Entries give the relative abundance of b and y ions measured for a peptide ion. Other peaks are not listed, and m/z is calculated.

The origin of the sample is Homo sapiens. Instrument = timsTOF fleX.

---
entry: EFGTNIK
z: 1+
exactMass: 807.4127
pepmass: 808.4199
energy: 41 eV
masses: [662.314,532.309,475.287,549.230,679.377,435.187,374.240]
heights: [1.00,0.52,0.48,0.45,0.37,0.33,0.29]
label: ["b6","y5","y4","b5","y6","b4","y3"]

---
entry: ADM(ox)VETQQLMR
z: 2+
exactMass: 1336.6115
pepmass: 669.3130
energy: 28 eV
masses: [675.361,547.302,334.107,791.324,306.159,562.218,1032.467,776.408,1004.519,905.451,433.175,663.265,919.383,419.243]
heights: [1.00,0.84,0.70,0.63,0.62,0.56,0.55,0.52,0.52,0.51,0.47,0.40,0.37,0.11]
label: ["y5","y4","b3","b7","y2","b5","b9","y6","y8","y7","b4","b6","b8","y3"]

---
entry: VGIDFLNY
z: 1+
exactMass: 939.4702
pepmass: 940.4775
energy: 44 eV
masses: [532.277,759.404,409.208,270.181,296.124,556.277,645.361,841.409,385.208]
heights: [1.00,0.83,0.74,0.67,0.67,0.67,0.58,0.48,0.32]
label: ["b5","b7","y3","b3","y2","y4","b6","y7","b4"]

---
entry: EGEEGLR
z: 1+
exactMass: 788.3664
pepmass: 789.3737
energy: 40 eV
masses: [345.224,502.178,316.114,660.331,288.203]
heights: [1.00,0.47,0.43,0.27,0.19]
label: ["y3","b5","b3","y6","y2"]